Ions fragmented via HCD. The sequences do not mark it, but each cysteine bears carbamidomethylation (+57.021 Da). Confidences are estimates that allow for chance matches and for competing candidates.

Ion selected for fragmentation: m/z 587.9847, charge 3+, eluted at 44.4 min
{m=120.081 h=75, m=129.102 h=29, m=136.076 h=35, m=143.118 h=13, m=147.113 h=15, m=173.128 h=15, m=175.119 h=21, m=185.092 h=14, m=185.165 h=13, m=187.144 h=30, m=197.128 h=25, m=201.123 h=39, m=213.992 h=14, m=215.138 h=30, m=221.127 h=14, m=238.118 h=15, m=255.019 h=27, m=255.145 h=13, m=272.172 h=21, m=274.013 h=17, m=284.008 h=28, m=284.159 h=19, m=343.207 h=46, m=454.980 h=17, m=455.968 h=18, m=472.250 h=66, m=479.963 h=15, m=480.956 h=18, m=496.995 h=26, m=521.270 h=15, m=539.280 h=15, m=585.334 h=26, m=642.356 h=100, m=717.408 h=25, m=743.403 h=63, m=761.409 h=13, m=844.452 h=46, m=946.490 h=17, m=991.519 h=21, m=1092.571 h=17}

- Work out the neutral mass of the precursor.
  The neutral mass is 1760.932 Da, from (m/z − 1.00728) × 3.

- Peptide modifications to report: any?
  No.

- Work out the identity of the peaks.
  y1 +R (175.119), y2 +P (272.172), y3 +A (343.207), y4 +E (472.250), y5 +L (585.334), y6 +G (642.356), y7 +T (743.403), y8 +T (844.452), y9 +F (991.519), y10 +T (1092.571), b2 +LT (215.138), y2-17 (255.145), b2-18 (197.128), b3-18 (284.159), b6-18 (539.280), a2 (187.144), internal SI-28 (173.128), internal SP (185.092), internal SI (201.123), Imm-F (120.081)

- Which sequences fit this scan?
  * LTSPASITFTTGLEAPR: 99%

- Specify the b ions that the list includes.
  b2.